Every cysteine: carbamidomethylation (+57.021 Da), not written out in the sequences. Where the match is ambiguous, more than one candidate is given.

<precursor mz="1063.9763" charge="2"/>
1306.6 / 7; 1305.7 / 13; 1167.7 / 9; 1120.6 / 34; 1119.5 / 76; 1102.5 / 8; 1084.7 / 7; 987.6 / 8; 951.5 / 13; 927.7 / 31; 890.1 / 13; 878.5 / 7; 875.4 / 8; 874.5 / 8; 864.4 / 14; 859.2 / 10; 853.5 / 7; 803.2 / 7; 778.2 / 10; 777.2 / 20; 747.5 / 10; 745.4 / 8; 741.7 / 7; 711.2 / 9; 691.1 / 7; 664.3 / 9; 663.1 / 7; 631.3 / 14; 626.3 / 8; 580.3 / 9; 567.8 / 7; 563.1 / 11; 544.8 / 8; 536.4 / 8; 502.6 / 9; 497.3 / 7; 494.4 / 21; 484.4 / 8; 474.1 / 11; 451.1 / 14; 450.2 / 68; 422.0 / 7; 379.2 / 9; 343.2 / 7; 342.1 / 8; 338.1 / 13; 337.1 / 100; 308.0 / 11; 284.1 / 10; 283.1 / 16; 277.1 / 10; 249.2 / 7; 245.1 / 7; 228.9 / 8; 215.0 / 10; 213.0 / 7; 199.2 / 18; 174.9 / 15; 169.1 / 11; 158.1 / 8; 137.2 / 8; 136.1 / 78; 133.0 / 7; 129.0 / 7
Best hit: [+42.0106]-MYLLDGSGEPASSPADTMSR [high, 99%]
Monoisotopic mass: 2125.9296 Da
Precursor error: +4.0 ppm
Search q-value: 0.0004
Protein match: ArfGAP with GTPase domain, ankyrin repeat and PH domain 1 (Agap1, A0A8I6AWZ3)
Taxon: Rattus norvegicus
Measured neutral mass: 2125.938 Da
Interpreted peaks:
m/z 136.1: immonium Y
m/z 158.1: y1-NH3
m/z 174.9: y1
m/z 245.1: y2-NH3
m/z 337.1: b2
m/z 450.2: b3
m/z 451.1: b3 13C
m/z 494.4: y4
m/z 563.1: b4
m/z 663.1: y6-NH3
m/z 777.2: y7
m/z 778.2: y7 13C
m/z 864.4: y8
m/z 951.5: y9
m/z 1102.5: y11-NH3
m/z 1119.5: y11
m/z 1120.6: y11 13C
m/z 1305.7: y13
m/z 1306.6: y13 13C

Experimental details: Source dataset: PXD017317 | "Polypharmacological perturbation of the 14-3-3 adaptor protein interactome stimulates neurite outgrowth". The origin of the sample is Rattus norvegicus. The sample: material: cortical neuron lysate; time: 7 days in vitro; extract: GST-14-3-3 epsilon pull-down. The peptides come from proteins digested with trypsin. The experiment used Orbitrap Fusion as its mass spectrometer. MS2 resolution: low (0.5 m/z tolerance).